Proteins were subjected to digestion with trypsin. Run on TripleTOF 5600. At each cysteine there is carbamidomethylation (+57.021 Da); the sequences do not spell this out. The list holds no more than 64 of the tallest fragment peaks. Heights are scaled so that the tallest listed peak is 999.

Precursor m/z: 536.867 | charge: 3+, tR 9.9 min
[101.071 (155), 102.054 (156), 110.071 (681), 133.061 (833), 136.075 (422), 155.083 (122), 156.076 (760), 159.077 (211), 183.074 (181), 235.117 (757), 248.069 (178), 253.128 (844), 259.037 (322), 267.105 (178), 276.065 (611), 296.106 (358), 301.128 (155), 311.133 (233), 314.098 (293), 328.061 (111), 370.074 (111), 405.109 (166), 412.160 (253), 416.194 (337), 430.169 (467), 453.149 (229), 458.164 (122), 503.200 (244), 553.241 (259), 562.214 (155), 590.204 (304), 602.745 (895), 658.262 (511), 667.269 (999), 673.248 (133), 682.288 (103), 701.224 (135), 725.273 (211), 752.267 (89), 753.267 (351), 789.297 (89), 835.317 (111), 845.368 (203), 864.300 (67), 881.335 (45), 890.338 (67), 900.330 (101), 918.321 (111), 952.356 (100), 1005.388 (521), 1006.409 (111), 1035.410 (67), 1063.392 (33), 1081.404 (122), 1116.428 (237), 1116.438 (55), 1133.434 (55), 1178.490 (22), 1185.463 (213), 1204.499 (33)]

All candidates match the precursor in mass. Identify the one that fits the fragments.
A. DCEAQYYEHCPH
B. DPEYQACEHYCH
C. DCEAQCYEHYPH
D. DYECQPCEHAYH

DCEAQCYEHYPH, labeled C. Number of matched b and y ions: 10 for A, 2 for B, 14 for C and 1 for D.

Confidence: near certain
Assigned peaks:
ion	m/z
y_10²⁺	667.269
y_9²⁺	602.745
y_2	253.128
y_1	156.076
y_2-H2O	235.117
H immonium	110.071
b_2	276.065
y_7	1005.388
y_10-H2O²⁺	658.262
int. YEH	430.169
Y immonium	136.075
y_3	416.194
int. CYEH	590.204
y_4	553.241
int. YEH-H2O	412.160
y_7²⁺	503.200
y_8-NH3	1116.428
y_6	845.368
a_2	248.069
b_3	405.109
E immonium	102.054
Q immonium	101.071
int. HY	301.128
y_5	682.288
y_8	1133.434
y_9	1204.499